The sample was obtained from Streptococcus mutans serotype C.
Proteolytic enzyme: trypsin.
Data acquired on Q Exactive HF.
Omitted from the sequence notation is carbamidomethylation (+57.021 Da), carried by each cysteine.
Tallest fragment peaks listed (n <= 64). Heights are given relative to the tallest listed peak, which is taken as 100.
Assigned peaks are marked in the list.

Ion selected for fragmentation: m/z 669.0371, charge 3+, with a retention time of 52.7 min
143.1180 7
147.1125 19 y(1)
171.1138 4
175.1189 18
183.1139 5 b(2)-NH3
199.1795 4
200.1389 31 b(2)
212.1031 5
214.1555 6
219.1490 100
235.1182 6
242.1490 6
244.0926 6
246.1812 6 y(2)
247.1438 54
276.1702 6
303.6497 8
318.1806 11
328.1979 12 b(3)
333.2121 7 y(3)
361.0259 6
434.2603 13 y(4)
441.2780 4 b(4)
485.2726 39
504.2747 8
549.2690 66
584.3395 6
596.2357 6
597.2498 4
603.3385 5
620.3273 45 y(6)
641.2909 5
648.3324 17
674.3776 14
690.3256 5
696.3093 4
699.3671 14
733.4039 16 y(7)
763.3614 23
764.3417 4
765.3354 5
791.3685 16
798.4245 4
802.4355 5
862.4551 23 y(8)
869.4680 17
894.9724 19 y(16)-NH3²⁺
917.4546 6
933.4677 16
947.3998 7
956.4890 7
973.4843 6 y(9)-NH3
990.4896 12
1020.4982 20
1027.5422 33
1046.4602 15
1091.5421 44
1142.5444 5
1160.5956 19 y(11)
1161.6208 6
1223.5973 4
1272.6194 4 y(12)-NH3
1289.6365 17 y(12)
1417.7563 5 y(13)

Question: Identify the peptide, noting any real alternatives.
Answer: AKQLFKEGLQEIGETSVK - 99%